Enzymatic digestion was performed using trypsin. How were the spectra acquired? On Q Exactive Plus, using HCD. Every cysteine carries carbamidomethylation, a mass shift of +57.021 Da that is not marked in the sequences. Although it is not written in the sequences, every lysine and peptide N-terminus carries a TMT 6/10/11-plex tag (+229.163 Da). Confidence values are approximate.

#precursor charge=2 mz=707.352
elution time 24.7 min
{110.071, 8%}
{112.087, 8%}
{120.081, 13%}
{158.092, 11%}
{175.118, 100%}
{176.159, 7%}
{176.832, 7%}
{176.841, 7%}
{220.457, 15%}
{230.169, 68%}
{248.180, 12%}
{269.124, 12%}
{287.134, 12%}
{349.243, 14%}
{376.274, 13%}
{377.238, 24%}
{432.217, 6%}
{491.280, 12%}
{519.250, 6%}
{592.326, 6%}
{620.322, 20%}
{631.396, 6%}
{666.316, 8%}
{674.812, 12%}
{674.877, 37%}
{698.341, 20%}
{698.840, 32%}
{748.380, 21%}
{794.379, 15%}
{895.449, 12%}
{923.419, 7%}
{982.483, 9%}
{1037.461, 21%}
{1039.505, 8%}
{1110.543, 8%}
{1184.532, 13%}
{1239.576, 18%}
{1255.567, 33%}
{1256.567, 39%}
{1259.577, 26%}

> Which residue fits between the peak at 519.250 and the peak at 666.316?
A gap of 147.066 fits phenylalanine (F), residue mass 147.068.

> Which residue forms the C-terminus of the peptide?
Arginine, symbol R.

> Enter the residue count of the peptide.
The peptide is 10 residues long.

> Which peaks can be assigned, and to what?
112.087 -> Imm-R-NH3, 120.081 -> Imm-F, 158.092 -> y1-NH3, 175.118 -> y1, 230.169 -> intact tag, 287.134 -> y2-NH3, 349.243 -> a1, 377.238 -> b1, 432.217 -> y4, 491.280 -> b2, 519.250 -> y5, 592.326 -> a3, 620.322 -> b3, 666.316 -> y6, 698.341 -> precursor-H2O++, 698.840 -> precursor-NH3++, 748.380 -> b4, 794.379 -> y7, 895.449 -> b5, 923.419 -> y8, 982.483 -> b6, 1037.461 -> y9, 1039.505 -> b7, 1110.543 -> b8, 1239.576 -> b9

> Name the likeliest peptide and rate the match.
FNEQFSGAER
Certainty: very high

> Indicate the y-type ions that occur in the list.
y1, y4, y5, y6, y7, y8 and y9.

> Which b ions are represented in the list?
b1, b2, b3, b4, b5, b6, b7, b8 and b9.

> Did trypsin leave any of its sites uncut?
Zero missed sites.